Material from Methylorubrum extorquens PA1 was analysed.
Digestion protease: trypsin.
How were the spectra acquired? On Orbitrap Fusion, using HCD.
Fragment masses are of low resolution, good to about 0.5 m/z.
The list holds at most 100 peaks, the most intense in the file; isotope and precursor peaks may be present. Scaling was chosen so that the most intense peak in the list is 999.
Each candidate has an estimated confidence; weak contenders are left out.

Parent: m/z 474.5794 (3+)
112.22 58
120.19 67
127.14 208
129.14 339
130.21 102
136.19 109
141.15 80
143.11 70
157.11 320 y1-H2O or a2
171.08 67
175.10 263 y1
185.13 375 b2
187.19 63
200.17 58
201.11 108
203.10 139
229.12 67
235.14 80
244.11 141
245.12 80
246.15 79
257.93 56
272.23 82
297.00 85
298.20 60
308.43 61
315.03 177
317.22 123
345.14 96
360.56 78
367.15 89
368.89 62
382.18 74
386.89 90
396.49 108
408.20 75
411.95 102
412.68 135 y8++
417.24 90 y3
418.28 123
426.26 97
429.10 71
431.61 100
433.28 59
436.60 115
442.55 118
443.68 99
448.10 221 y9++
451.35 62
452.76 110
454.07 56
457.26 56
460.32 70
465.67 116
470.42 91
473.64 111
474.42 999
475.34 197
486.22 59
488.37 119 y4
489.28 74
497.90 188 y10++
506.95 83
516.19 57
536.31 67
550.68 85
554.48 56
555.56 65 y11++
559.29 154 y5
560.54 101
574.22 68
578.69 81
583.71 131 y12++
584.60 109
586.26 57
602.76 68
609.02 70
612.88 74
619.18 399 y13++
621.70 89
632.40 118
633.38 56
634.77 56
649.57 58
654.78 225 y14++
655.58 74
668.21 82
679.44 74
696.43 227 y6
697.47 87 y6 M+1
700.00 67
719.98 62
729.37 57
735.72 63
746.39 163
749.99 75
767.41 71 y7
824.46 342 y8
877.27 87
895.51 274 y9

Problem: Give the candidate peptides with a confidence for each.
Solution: IAAGDVAGAHAAQNR - 99%